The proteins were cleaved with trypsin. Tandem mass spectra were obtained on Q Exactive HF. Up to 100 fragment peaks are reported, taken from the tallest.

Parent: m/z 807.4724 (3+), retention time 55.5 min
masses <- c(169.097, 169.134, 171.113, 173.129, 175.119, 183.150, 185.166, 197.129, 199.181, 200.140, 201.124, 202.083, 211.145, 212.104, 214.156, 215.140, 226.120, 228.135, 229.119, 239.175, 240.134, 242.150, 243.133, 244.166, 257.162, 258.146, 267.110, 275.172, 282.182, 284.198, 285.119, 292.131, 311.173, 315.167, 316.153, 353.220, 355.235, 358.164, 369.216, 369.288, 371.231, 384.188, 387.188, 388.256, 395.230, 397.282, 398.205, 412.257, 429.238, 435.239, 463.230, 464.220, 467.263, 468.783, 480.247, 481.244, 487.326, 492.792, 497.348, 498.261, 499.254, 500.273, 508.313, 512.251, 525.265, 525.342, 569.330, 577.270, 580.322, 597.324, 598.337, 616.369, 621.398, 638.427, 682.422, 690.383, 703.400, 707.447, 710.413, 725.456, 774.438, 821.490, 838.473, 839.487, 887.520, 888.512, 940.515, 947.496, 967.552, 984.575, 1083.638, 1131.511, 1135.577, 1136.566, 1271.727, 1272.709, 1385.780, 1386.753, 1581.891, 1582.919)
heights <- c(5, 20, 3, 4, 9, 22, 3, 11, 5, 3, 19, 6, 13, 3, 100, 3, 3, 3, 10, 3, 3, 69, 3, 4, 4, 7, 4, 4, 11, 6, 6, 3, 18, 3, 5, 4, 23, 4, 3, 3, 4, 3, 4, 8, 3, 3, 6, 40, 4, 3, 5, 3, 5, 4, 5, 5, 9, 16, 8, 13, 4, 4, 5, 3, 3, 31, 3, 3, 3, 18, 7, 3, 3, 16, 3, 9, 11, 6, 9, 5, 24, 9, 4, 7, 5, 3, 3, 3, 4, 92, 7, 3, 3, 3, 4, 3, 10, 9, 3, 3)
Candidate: (cam)-AIIGIISNPVNSTVPIASEVLQK
Conf.: 75%
Measured neutral mass: 2419.395 Da
What each peak is:
214.16: a2
984.58: y9
242.15: b2
412.26: b4
525.34: b5
774.44: y7
355.24: b3
183.15: PI-CO internal
169.13: PV-CO internal
201.12: IS internal
597.32: PIASEV internal
311.17: NPV internal
492.79: y9 2+
638.43: b6
211.15: PI internal
498.26: PIASE internal
703.40: y6
282.18: PIA internal
197.13: PV internal
229.12: EV internal
1385.78: y13
821.49: b8-H2O
487.33: y4
388.26: y3
497.35: a5
258.15: y2-NH3
1083.64: y10
284.20: IIG internal
202.08: SN internal
707.45: b7-H2O
398.21: SNPV internal
725.46: b7
887.52: y8
316.15: SEV internal
275.17: y2
1271.73: y12
371.23: y3-NH3
257.16: y2-H2O
499.25: PVNST internal
387.19: ASEV internal
429.24: SEVL internal
173.13: IS-CO internal
967.55: y9-NH3
244.17: y4 2+
315.17: ISN internal
369.22: PIAS internal
616.37: y5
212.10: NP internal
397.28: IIGI internal
171.11: IG internal
1581.89: y15